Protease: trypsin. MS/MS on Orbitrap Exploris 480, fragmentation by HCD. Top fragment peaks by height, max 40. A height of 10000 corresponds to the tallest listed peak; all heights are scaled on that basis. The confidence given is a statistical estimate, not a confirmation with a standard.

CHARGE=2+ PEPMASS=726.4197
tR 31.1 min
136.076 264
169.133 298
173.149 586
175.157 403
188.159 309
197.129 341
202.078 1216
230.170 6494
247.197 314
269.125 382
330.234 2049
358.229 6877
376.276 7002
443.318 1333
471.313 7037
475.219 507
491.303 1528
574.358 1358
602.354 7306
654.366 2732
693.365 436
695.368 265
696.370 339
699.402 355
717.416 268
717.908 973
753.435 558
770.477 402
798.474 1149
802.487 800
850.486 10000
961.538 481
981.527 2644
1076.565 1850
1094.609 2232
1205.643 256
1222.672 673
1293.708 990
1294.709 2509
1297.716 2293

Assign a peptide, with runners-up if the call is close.
(tmt)-QLMPVYDK(tmt)
Chance of being right: 99%

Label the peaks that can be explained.
- 136.076: Imm-Y
- 169.133: int(PV-CO)
- 197.129: int(PV)
- 230.170: whole tag
- 330.234: a1
- 358.229: b1
- 376.276: y1
- 443.318: a2
- 471.313: b2
- 475.219: int(PVYD)
- 491.303: y2
- 574.358: a3
- 602.354: b3
- 654.366: y3
- 699.402: b4
- 717.416: precursor-H2O 2+
- 717.908: precursor-NH3 2+
- 753.435: y4
- 770.477: a5
- 798.474: b5
- 850.486: y5
- 961.538: b6
- 981.527: y6
- 1076.565: b7
- 1094.609: y7

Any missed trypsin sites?
No missed sites.